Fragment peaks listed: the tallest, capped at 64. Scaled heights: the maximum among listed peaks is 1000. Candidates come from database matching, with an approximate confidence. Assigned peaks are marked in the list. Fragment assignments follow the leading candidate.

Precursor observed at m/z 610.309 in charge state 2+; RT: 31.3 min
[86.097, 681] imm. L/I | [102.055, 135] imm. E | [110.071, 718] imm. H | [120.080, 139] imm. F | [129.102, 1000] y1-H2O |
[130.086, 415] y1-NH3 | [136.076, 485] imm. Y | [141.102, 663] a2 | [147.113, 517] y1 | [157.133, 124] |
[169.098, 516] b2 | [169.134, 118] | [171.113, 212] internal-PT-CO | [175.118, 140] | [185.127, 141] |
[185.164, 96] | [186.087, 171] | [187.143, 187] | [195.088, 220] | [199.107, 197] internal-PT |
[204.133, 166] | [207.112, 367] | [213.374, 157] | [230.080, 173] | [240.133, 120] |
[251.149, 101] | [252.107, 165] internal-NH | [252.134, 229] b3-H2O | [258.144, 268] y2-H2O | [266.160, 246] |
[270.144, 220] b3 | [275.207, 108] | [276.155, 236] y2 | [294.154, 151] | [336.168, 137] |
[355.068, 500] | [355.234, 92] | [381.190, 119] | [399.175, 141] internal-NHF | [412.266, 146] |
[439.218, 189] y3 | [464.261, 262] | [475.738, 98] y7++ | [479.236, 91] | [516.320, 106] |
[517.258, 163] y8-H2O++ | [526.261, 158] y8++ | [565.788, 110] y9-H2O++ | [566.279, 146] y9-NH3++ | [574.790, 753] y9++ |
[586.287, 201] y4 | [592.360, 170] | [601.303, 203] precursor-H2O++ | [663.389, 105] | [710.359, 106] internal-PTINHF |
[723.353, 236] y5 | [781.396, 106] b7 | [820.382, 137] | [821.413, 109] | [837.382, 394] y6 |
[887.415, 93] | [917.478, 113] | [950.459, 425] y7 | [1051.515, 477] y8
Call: APTINHFYEK, 70% / APTLNHFYEK, 30%
Leucine and isoleucine cannot be told apart here.

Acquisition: The sample under study is from Maribacter sp. MAR_2009_72. Recorded for this sample: strain: MAR_2009_72 (DSM 29384); material: cells; medium: HaHa_100V with 0.3 g/L casamino acids; treatment: galactose; dose: 2 g/L; time: harvest at OD600 0.25. Proteolysis: trypsin. The instrument in this experiment was Q Exactive HF; ions were fragmented by HCD.